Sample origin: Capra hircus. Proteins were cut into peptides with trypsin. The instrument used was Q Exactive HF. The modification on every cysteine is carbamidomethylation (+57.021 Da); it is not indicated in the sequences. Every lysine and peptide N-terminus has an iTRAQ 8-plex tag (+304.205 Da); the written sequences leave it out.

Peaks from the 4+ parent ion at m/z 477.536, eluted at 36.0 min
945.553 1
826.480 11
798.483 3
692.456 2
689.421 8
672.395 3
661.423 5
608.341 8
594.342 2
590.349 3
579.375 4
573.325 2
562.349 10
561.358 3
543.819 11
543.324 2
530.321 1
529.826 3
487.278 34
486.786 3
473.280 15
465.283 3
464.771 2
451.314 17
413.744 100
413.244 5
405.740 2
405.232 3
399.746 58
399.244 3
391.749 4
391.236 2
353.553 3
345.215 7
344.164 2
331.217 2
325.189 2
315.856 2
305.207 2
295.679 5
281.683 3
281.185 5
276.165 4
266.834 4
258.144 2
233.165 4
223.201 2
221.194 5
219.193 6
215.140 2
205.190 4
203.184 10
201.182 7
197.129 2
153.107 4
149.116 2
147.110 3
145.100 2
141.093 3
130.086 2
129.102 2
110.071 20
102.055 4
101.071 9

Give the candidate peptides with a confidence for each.
REVHFLELQK (99%)

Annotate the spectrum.
- y1, 451.314
- y2, 579.375
- y3, 692.456
- b2, 590.349
- b2^2, 295.679
- b3, 689.421
- b3^2, 345.215
- b4, 826.480
- b4^2, 413.744
- b4^3, 276.165
- b5^2, 487.278
- b5^3, 325.189
- b6^2, 543.819
- b7^2, 608.341
- y2-17, 562.349
- b2-17, 573.325
- b3-17, 672.395
- b4-17^2, 405.232
- a3, 661.423
- a4, 798.483
- parent-17^4, 473.280
- Q immonium, 101.071
- E immonium, 102.055
- H immonium, 110.071

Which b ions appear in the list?
b2, b3, b4, b5, b6 and b7.